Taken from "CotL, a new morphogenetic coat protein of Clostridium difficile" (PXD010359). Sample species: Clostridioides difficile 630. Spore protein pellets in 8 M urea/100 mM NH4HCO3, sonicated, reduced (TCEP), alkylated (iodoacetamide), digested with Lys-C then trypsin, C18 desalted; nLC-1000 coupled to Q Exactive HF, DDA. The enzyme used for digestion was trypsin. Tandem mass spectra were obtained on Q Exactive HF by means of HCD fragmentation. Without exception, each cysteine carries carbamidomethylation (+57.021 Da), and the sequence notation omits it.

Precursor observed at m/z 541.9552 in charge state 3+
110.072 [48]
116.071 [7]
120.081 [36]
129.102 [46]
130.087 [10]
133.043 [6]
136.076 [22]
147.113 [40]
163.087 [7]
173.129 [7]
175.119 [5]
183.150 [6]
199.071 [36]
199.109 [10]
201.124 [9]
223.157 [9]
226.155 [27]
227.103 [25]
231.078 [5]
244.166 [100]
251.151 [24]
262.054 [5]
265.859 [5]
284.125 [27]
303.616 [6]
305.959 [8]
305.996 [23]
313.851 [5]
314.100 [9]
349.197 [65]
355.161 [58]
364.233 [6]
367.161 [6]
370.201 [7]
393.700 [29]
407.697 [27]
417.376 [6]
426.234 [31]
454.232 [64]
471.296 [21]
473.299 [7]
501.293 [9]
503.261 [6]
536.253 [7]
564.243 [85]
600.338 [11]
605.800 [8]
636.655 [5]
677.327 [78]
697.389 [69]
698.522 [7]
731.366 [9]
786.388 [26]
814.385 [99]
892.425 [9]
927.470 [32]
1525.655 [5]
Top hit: TN[Ammonia-loss]DIHIHIPEGAVPK - 75%
Neutral mass: 1622.844 Da
Explained peaks: 110.07 -> immonium H, 129.10 -> y1-H2O, 130.09 -> y1-NH3, 147.11 -> y1, 199.07 -> b2, 199.11 -> int PE-CO, 223.16 -> int IH-CO, 226.16 -> y2-H2O, 227.10 -> int PE, 244.17 -> y2, 251.15 -> int IH, 284.13 -> int PEG, 314.10 -> b3, 349.20 -> y7²⁺, 355.16 -> int PEGA, 364.23 -> int IHI, 407.70 -> b7²⁺, 454.23 -> int PEGAV, 471.30 -> y5, 501.29 -> int IHIH, 564.24 -> b5, 600.34 -> y6, 605.80 -> b11²⁺, 677.33 -> b6, 697.39 -> y7, 786.39 -> a7, 814.39 -> b7, 927.47 -> b8